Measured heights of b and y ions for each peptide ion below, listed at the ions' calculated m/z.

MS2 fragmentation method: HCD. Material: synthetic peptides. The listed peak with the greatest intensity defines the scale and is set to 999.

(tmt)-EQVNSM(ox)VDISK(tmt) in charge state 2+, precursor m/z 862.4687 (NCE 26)
productMz:359.213, I:291, id:b1; productMz:376.276, I:250, id:y1; productMz:463.308, I:333, id:y2;
productMz:487.271, I:250, id:b2; productMz:576.392, I:999, id:y3; productMz:586.340, I:250, id:b3;
productMz:691.419, I:208, id:y4; productMz:700.383, I:250, id:b4; productMz:790.487, I:83, id:y5;
productMz:934.450, I:83, id:b6; productMz:1024.555, I:125, id:y7; productMz:1033.519, I:83, id:b7;
productMz:1138.598, I:166, id:y8; productMz:1148.546, I:500, id:b8; productMz:1237.666, I:83, id:y9;
productMz:1261.630, I:125, id:b9; productMz:1348.662, I:83, id:b10; productMz:1365.724, I:125, id:y10

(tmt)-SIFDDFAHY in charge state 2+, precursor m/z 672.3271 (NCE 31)
productMz:317.202, I:30, id:b1; productMz:319.140, I:370, id:y2; productMz:390.177, I:50, id:y3;
productMz:430.286, I:50, id:b2; productMz:537.246, I:60, id:y4; productMz:577.355, I:40, id:b3;
productMz:581.790, I:160, id:b8 2+; productMz:652.273, I:40, id:y5; productMz:692.382, I:150, id:b4;
productMz:807.409, I:579, id:b5; productMz:954.477, I:480, id:b6; productMz:1025.514, I:999, id:b7

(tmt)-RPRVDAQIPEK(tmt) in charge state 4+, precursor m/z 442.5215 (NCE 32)
productMz:285.178, I:80, id:b5 3+; productMz:301.689, I:310, id:y3 2+; productMz:308.857, I:20, id:b6 3+;
productMz:351.544, I:410, id:b7 3+; productMz:376.276, I:210, id:y1; productMz:389.238, I:30, id:b8 3+;
productMz:427.264, I:130, id:b5 2+; productMz:462.782, I:100, id:b6 2+; productMz:505.318, I:230, id:y2;
productMz:526.812, I:999, id:b7 2+; productMz:583.354, I:140, id:b8 2+; productMz:602.371, I:609, id:y3

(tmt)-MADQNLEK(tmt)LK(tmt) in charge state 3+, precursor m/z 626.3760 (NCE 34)
productMz:361.211, I:380, id:b1; productMz:376.276, I:759, id:y1; productMz:423.812, I:509, id:y3 2+;
productMz:432.248, I:190, id:b2; productMz:488.334, I:150, id:y4 2+; productMz:489.360, I:310, id:y2;
productMz:544.876, I:120, id:y5 2+; productMz:547.275, I:999, id:b3; productMz:601.897, I:110, id:y6 2+;
productMz:665.927, I:609, id:y7 2+; productMz:675.333, I:130, id:b4; productMz:694.884, I:270, id:b8 2+;
productMz:723.440, I:150, id:y8 2+; productMz:751.426, I:150, id:b9 2+; productMz:758.959, I:310, id:y9 2+;
productMz:789.376, I:200, id:b5; productMz:902.460, I:110, id:b6; productMz:1031.503, I:150, id:b7

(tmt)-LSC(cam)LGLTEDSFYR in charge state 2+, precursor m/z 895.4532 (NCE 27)
productMz:175.119, I:130, id:y1; productMz:343.254, I:260, id:b1; productMz:430.286, I:130, id:b2;
productMz:572.283, I:999, id:y4; productMz:590.317, I:100, id:b3; productMz:687.310, I:140, id:y5;
productMz:703.401, I:150, id:b4; productMz:760.422, I:100, id:b5; productMz:816.352, I:50, id:y6;
productMz:873.507, I:230, id:b6; productMz:917.400, I:80, id:y7; productMz:974.554, I:50, id:b7;
productMz:1087.505, I:130, id:y9; productMz:1103.597, I:90, id:b8; productMz:1200.589, I:70, id:y10;
productMz:1218.624, I:390, id:b9; productMz:1360.620, I:40, id:y11; productMz:1447.652, I:180, id:y12;
productMz:1452.724, I:50, id:b11; productMz:1615.787, I:60, id:b12

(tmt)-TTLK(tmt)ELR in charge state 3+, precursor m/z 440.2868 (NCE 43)
productMz:175.119, I:999, id:y1; productMz:288.203, I:939, id:y2; productMz:331.218, I:160, id:b1;
productMz:417.246, I:70, id:y3; productMz:432.266, I:290, id:b2; productMz:444.297, I:50, id:y5 2+;
productMz:451.807, I:440, id:b4 2+; productMz:494.821, I:110, id:y6 2+; productMz:516.329, I:460, id:b5 2+;
productMz:545.350, I:250, id:b3; productMz:774.503, I:30, id:y4

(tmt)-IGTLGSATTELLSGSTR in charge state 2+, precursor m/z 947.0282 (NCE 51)
productMz:175.119, I:999, id:y1; productMz:276.167, I:160, id:y2; productMz:343.254, I:789, id:b1;
productMz:363.199, I:70, id:y3; productMz:400.276, I:789, id:b2; productMz:420.220, I:130, id:y4;
productMz:501.323, I:809, id:b3; productMz:507.252, I:140, id:y5; productMz:614.407, I:320, id:b4;
productMz:620.336, I:80, id:y6; productMz:671.429, I:490, id:b5; productMz:733.420, I:130, id:y7;
productMz:758.461, I:519, id:b6; productMz:829.498, I:210, id:b7; productMz:862.463, I:40, id:y8;
productMz:930.546, I:100, id:b8; productMz:1031.593, I:40, id:b9; productMz:1160.636, I:40, id:b10

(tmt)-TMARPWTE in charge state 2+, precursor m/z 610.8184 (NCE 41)
productMz:148.060, I:250, id:y1; productMz:249.108, I:375, id:y2; productMz:331.218, I:603, id:b1;
productMz:345.202, I:312, id:b4 2+; productMz:393.728, I:83, id:b5 2+; productMz:435.187, I:83, id:y3;
productMz:462.258, I:999, id:b2; productMz:486.768, I:62, id:b6 2+; productMz:532.240, I:416, id:y4;
productMz:533.295, I:749, id:b3; productMz:537.292, I:62, id:b7 2+; productMz:688.341, I:83, id:y5;
productMz:689.397, I:42, id:b4; productMz:759.378, I:125, id:y6; productMz:890.419, I:291, id:y7

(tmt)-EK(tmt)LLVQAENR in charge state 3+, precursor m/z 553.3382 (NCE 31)
productMz:175.119, I:250, id:y1; productMz:289.162, I:939, id:y2; productMz:358.739, I:170, id:b2 2+;
productMz:359.213, I:60, id:b1; productMz:415.281, I:240, id:b3 2+; productMz:418.204, I:20, id:y3;
productMz:471.823, I:609, id:b4 2+; productMz:489.242, I:70, id:y4; productMz:521.357, I:460, id:b5 2+;
productMz:585.387, I:470, id:b6 2+; productMz:617.300, I:150, id:y5; productMz:620.905, I:340, id:b7 2+;
productMz:650.401, I:130, id:y9 2+; productMz:685.426, I:999, id:b8 2+; productMz:716.369, I:190, id:y6;
productMz:742.448, I:220, id:b9 2+; productMz:829.453, I:80, id:y7; productMz:1041.707, I:30, id:b5

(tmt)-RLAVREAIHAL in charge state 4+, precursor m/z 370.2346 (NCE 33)
productMz:132.102, I:478, id:y1; productMz:193.639, I:85, id:b1 2+; productMz:203.139, I:255, id:y2;
productMz:275.859, I:74, id:b5 3+; productMz:285.700, I:32, id:b3 2+; productMz:318.873, I:330, id:b6 3+;
productMz:335.234, I:42, id:b4 2+; productMz:340.198, I:42, id:y3; productMz:342.552, I:914, id:b7 3+;
productMz:380.247, I:776, id:b8 3+; productMz:413.285, I:96, id:b5 2+; productMz:425.933, I:680, id:b9 3+;
productMz:449.612, I:32, id:b10 3+; productMz:477.806, I:319, id:b6 2+; productMz:490.288, I:32, id:y9 2+;
productMz:513.325, I:978, id:b7 2+; productMz:569.867, I:999, id:b8 2+; productMz:638.396, I:74, id:b9 2+

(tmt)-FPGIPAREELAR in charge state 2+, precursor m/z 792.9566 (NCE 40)
productMz:175.119, I:679, id:y1; productMz:246.156, I:60, id:y2; productMz:359.240, I:180, id:y3;
productMz:377.239, I:999, id:b1; productMz:471.262, I:80, id:y8 2+; productMz:474.291, I:40, id:b2;
productMz:484.798, I:30, id:b7 2+; productMz:488.283, I:170, id:y4; productMz:531.313, I:350, id:b3;
productMz:556.315, I:20, id:y10 2+; productMz:604.841, I:220, id:y11 2+; productMz:613.840, I:40, id:b9 2+;
productMz:644.397, I:460, id:b4; productMz:670.382, I:30, id:b10 2+; productMz:705.901, I:50, id:b11 2+;
productMz:812.487, I:40, id:b6; productMz:941.516, I:130, id:y8; productMz:968.588, I:30, id:b7;
productMz:1054.600, I:60, id:y9; productMz:1097.630, I:40, id:b8; productMz:1208.675, I:200, id:y11;
productMz:1226.673, I:60, id:b9; productMz:1410.794, I:170, id:b11

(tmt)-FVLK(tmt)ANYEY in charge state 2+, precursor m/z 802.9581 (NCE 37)
productMz:377.239, I:999, id:b1; productMz:473.828, I:430, id:b4 2+; productMz:476.307, I:909, id:b2;
productMz:509.347, I:250, id:b5 2+; productMz:566.368, I:779, id:b6 2+; productMz:589.391, I:679, id:b3;
productMz:647.900, I:210, id:b7 2+; productMz:712.421, I:260, id:b8 2+; productMz:946.649, I:110, id:b4;
productMz:1016.525, I:260, id:y6; productMz:1129.609, I:230, id:y7; productMz:1131.729, I:80, id:b6;
productMz:1228.677, I:190, id:y8

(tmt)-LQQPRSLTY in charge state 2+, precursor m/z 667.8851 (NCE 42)
productMz:182.081, I:180, id:y1; productMz:283.129, I:160, id:y2; productMz:343.254, I:400, id:b1;
productMz:426.766, I:150, id:b5 2+; productMz:470.282, I:70, id:b6 2+; productMz:471.313, I:599, id:b2;
productMz:526.824, I:30, id:b7 2+; productMz:577.348, I:30, id:b8 2+; productMz:599.371, I:999, id:b3;
productMz:696.424, I:60, id:b4; productMz:736.399, I:350, id:y6; productMz:864.457, I:90, id:y7;
productMz:992.516, I:260, id:y8

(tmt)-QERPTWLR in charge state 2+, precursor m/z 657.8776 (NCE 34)
productMz:175.119, I:999, id:y1; productMz:288.203, I:70, id:y2; productMz:358.229, I:260, id:b1;
productMz:414.746, I:50, id:y6 2+; productMz:421.240, I:20, id:b5 2+; productMz:474.282, I:70, id:y3;
productMz:479.267, I:30, id:y7 2+; productMz:487.271, I:240, id:b2; productMz:514.280, I:60, id:b6 2+;
productMz:570.822, I:100, id:b7 2+; productMz:575.330, I:20, id:y4; productMz:643.372, I:120, id:b3;
productMz:672.383, I:350, id:y5; productMz:828.484, I:50, id:y6; productMz:841.473, I:30, id:b5;
productMz:957.526, I:40, id:y7; productMz:1027.552, I:90, id:b6